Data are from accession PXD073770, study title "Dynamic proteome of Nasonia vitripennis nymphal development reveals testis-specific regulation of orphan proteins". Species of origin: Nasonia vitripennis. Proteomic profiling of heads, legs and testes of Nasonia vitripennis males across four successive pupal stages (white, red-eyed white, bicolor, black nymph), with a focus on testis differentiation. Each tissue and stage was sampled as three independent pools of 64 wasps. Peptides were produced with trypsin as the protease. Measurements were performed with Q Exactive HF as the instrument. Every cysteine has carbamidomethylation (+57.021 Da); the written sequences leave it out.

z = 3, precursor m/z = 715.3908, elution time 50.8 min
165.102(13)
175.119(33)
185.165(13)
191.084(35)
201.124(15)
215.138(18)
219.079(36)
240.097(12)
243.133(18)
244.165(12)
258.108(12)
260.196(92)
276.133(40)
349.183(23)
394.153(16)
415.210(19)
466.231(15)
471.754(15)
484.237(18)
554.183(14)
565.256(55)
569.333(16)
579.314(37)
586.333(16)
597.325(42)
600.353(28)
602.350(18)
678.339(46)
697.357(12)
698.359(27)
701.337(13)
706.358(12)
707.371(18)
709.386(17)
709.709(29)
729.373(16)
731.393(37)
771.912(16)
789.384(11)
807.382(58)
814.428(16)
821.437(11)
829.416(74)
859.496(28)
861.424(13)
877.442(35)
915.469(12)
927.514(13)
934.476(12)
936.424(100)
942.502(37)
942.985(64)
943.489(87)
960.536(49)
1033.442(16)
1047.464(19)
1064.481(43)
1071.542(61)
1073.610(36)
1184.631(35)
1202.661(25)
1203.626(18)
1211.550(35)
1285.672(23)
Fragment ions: 260.196 y2, 943.489 b16^2 13C, 829.416 b7, 942.985 b16^2, 1071.542 b9, 960.536 y8, 942.502 b8, 731.393 y6, 1073.610 y9, 1184.631 b10, 709.709 parent-17^3, 859.496 y7, 1202.661 y10, 349.183 b6-18^2, 1285.672 b11, 415.210 b7^2, 215.138 internal LT, 602.350 y5, 243.133 internal IE, 709.386 parent-18^3, 586.333 b5, 771.912 b13^2, 201.124 internal LS, 471.754 b8^2, 934.476 b16-17^2, 240.097 internal QE-18, 697.357 b6-18, 258.108 internal QE, 821.437 b14^2
Possible peptides:
  TRLSQENIELTKEVQDLK - near certain
Mods: none
Bond coverage: 10 of 17
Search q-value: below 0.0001
Protein: Paramyosin (100114679, A0A7M7H8N9)
Protein positions: 206-223
Measured neutral mass: 2143.151 Da